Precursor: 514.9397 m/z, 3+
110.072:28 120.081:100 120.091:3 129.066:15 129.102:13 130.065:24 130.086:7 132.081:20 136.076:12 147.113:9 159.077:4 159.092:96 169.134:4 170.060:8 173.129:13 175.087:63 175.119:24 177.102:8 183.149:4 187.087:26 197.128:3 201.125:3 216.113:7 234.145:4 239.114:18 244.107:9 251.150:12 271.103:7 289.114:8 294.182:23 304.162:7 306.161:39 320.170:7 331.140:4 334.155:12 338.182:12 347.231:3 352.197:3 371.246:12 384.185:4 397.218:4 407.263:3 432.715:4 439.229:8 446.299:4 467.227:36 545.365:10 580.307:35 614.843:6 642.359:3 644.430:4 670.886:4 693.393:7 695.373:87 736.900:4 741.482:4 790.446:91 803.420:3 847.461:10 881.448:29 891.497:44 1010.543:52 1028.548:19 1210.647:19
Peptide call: AGWSIHTPLLYER
Confidence: 0.99
Elemental formula: C72H107N19O19 | Error: -1.2 ppm | Cleavages seen: 10 of 12 | Neutral mass: 1541.797 Da
Fragment matches: {"159.092": "imm W", "790.446": "y6", "1010.543": "y8-18", "891.497": "y7", "467.227": "y3", "580.307": "y4", "110.072": "imm H", "175.119": "y1", "1028.548": "y8", "1210.647": "y10-18", "239.114": "internal-HT", "129.066": "b2", "173.129": "internal-SI-28", "251.150": "internal-IH", "136.076": "imm Y", "338.182": "internal-SIH", "244.107": "internal-GW", "439.229": "internal-SIHT", "320.170": "internal-SIH-18", "304.162": "y2", "693.393": "y5", "216.113": "internal-GW-28", "614.843": "y10(2+)", "331.140": "internal-GWS", "201.125": "internal-SI", "352.197": "internal-IHT"}

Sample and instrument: The sample derives from Verticillium dahliae JR2. Recorded for this sample: strain: JR2; material: mycelium; medium: simulated xylem medium; time: 2 days; extract: GFP pull-down eluate. Protease used: trypsin. The instrument was Q Exactive HF. Charge deconvolution was applied to those fragments whose charge was readable.